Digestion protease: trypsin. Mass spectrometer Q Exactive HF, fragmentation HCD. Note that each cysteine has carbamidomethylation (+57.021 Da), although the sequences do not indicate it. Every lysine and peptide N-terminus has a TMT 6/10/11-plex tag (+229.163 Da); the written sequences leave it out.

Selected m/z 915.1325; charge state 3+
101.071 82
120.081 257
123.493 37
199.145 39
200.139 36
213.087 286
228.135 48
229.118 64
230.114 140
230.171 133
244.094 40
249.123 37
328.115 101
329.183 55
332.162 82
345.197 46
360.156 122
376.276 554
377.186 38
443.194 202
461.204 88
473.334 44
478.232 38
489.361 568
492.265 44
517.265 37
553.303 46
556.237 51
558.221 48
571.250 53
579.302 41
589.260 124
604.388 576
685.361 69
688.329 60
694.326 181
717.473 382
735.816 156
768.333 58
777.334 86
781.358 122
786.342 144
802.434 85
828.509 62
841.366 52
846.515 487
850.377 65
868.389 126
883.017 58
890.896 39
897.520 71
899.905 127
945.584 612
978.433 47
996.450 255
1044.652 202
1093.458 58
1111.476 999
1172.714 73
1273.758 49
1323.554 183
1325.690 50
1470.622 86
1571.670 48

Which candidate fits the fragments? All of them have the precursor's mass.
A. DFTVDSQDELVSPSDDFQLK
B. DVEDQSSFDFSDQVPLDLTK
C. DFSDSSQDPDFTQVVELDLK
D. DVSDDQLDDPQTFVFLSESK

DFSDSSQDPDFTQVVELDLK, listed as C.

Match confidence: very strong
Ion assignments:
376.276,y1 +K
489.361,y2 +L
604.388,y3 +D
717.473,y4 +L
846.515,y5 +E
945.584,y6 +V
1044.652,y7 +V
1172.714,y8 +Q
1273.758,y9 +T
345.197,b1 +D
492.265,b2 +F
579.302,b3 +S
694.326,b4 +D
781.358,b5 +S
868.389,b6 +S
996.450,b7 +Q
1111.476,b8 +D
1323.554,b10 +PD
1470.622,b11 +F
1571.670,b12 +T
828.509,y5-H2O
850.377,b6-H2O
978.433,b7-H2O
1093.458,b8-H2O
199.145,int. VV
200.139,int. QV-CO
213.087,int. DP
228.135,int. QV
229.118,int. VE
230.114,int. TQ
244.094,int. QD
249.123,int. FT
328.115,int. DPD
329.183,int. TQV
360.156,int. PDF
377.186,int. FTQ
461.204,int. PDFT
589.260,int. PDFTQ
688.329,int. PDFTQV
101.071,immonium Q
120.081,immonium F
230.171,intact tag